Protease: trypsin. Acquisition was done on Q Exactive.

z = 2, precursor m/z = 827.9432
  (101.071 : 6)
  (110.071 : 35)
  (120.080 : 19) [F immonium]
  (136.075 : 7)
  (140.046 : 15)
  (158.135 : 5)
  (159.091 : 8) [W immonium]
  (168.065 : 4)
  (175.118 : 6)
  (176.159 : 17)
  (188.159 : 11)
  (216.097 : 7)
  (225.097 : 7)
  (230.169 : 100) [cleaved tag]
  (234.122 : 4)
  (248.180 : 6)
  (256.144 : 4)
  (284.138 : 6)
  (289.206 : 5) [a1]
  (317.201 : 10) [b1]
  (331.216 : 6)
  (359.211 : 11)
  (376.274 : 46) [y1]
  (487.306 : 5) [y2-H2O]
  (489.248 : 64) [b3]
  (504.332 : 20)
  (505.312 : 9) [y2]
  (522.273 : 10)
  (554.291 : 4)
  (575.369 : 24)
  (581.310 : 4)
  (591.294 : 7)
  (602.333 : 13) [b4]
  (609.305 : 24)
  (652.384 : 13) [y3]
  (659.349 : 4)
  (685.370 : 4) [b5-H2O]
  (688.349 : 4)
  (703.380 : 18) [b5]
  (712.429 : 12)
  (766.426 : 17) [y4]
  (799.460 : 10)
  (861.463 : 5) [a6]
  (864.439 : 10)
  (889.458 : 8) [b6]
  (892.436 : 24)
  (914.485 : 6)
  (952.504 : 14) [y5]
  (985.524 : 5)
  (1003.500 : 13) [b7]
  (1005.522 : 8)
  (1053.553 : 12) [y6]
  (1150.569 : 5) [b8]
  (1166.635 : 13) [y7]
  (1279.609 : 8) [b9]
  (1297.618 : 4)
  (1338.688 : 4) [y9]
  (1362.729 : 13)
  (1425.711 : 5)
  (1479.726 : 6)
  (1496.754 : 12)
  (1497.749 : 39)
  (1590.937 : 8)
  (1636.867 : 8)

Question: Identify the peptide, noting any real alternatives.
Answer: [+229.1629]-SGDITWNFEK[+229.1629] (prob. 99%)

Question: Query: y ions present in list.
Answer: y1, y2, y3, y4, y5, y6, y7 and y9.

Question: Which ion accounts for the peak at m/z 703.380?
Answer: m/z 703.380 = b5; the first 5 residues (SGDIT), charge 1+.